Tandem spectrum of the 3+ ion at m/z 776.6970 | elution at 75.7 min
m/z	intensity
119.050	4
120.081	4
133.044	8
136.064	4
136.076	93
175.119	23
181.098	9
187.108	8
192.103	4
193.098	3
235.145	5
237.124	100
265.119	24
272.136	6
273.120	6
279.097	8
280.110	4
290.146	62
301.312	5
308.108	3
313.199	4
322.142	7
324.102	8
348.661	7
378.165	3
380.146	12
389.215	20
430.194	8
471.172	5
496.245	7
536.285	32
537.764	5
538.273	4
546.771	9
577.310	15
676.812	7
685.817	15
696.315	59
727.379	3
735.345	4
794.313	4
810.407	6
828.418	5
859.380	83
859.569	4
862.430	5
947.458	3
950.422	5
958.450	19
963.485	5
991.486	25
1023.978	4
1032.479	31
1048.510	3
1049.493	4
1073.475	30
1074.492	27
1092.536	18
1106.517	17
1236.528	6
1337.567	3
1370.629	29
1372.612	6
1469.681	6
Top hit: TYGVRPSTETYDVYC(+57.02)FVDR (99%)
PTMs: carbamidomethylation on C15
Theoretical neutral mass: 2327.0528 Da
Backbone bonds with an ion: 13 of 18
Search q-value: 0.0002
Taxon: Homo sapiens
Interpreted peaks: imm(F) 120.081, imm(C(cam)) 133.044, imm(Y) 136.076, y1 175.119, a2 237.124, b2 265.119, y2-H2O 272.136, y2-NH3 273.120, int. YD 279.097, int. C(+57.02)F-CO 280.110, y2 290.146, int. C(+57.02)F 308.108, int. GVR 313.199, b3 322.142, int. YC(+57.02) 324.102, y5++ 348.661, int. YDV 378.165, int. TYD 380.146, y3 389.215, y6++ 430.194, int. YC(+57.02)F 471.172, b9++ 496.245, y4 536.285, b10-H2O++ 537.764, b10++ 546.771, b5 577.310, b12-H2O++ 676.812, b12++ 685.817, y5 696.315, b13++ 735.345, y6 859.380, y7 958.450, a9 963.485, b9 991.486, y17-NH3++ 1023.978, y17++ 1032.479, y8 1073.475, b10 1092.536, y9 1236.528, b12 1370.629, b13 1469.681

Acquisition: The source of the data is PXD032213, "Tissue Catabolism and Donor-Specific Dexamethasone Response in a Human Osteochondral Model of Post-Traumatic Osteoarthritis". Material from Homo sapiens was analysed. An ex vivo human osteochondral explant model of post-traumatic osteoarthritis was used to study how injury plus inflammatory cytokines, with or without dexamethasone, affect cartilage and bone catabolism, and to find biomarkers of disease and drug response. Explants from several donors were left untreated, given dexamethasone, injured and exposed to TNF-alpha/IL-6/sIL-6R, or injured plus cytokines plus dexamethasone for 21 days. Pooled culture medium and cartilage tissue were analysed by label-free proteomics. The sample: material: articular cartilage; clinical group: normal (Collins grade 0-1); treatment: no treatment; time: 21 days culture; medium: low-glucose phenol red-free DMEM. The peptides result from digestion with trypsin. The measurements used Q Exactive HF-X as the mass spectrometer and HCD for fragmentation.